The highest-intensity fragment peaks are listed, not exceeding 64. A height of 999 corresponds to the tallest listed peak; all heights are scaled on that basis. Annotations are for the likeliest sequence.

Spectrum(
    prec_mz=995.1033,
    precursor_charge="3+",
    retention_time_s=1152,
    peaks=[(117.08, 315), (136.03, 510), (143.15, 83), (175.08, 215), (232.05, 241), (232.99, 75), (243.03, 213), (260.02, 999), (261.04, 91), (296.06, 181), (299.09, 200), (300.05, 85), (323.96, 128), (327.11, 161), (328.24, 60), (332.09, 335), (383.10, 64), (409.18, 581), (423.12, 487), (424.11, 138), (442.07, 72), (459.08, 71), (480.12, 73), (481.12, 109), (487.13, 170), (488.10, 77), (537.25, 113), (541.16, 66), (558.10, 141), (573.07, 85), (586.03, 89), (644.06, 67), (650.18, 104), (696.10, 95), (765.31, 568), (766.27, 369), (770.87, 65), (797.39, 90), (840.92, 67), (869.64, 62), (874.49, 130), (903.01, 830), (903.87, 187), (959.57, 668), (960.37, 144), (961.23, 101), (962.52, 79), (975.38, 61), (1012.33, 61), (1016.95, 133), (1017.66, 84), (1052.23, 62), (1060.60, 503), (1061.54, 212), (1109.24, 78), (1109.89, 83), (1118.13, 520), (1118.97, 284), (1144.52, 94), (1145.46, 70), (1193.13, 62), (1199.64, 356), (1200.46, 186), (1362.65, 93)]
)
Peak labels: y1+ at 175.08, y3+ at 409.18, y4+ at 537.25, y6+ at 765.31, y6++ at 383.10, y8++ at 480.12, y10+ at 1144.52, y14++ at 874.49, y15++ at 903.01, y17++ at 1016.95, y18++ at 1060.60, y19++ at 1118.13, y20++ at 1199.64, y22++ at 1362.65, b2+ at 260.02, b3+ at 423.12, b18++ at 1109.89, b2-NH3+ at 243.03, a2+ at 232.05, y16++ or y8+ at 959.57, Y immonium at 136.03, b3+ isotope at 424.11, y10+ isotope at 1145.46
Rank 1: VC(+57.02)YYYDSDIGNYYYGQGHPMKPHR - 99%
Molecular formula: C135H183N35O39S2
Calculated mass: 2982.2854 Da
Cleavages seen: 14 of 23
Precursor neutral mass: 2982.288 Da
Order not shown by the fragments: V1-C2, D8-I9, N11-Y14, G15-Q16, G17-H18, P19-M20, P22-H23

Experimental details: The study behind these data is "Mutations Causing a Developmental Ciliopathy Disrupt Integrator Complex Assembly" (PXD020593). The study's record names Drosophila melanogaster and Homo sapiens. Enzyme: trypsin. Data were collected on Orbitrap Fusion. Expect fragment mass errors of up to 0.5 m/z.